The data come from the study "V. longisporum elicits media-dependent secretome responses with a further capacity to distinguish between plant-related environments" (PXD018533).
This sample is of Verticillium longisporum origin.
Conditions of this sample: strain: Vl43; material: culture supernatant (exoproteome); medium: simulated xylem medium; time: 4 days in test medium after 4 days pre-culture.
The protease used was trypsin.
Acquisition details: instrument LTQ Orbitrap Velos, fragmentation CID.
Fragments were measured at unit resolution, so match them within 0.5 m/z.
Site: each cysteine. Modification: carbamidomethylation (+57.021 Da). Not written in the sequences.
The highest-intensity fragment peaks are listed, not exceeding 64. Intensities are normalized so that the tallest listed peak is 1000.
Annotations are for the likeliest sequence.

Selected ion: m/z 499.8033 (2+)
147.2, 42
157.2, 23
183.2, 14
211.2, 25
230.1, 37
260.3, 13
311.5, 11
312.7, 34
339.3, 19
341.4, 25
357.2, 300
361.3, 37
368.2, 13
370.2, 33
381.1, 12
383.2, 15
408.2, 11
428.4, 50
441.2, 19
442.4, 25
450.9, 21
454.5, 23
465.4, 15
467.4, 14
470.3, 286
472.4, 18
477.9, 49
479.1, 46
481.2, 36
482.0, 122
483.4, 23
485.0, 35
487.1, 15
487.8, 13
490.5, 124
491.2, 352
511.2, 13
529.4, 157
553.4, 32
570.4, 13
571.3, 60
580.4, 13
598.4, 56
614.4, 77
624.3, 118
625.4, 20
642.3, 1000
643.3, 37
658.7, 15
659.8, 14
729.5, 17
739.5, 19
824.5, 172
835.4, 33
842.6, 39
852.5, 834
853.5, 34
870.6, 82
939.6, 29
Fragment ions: y1 (147.2), y2 (260.3), b3 (341.4), y3 (357.2), y4 (428.4), b4 (470.3), p-H2O++ (491.2), y5 (529.4), b5-H2O (553.4), b5 (571.3), a6 (614.4), b6-H2O (624.3), b6 (642.3), b6 iso1 (643.3), y8-H2O or a8 (824.5), b8-NH3 (835.4), y8 (842.6), b8 (852.5), b8 iso1 (853.5)
Likeliest peptide: RIAETAPIK [confident, 99%]
Modifications: none | Molecular formula: C44H79N13O13 | Theoretical neutral mass: 997.5920 Da | Share of listed intensity explained: 76%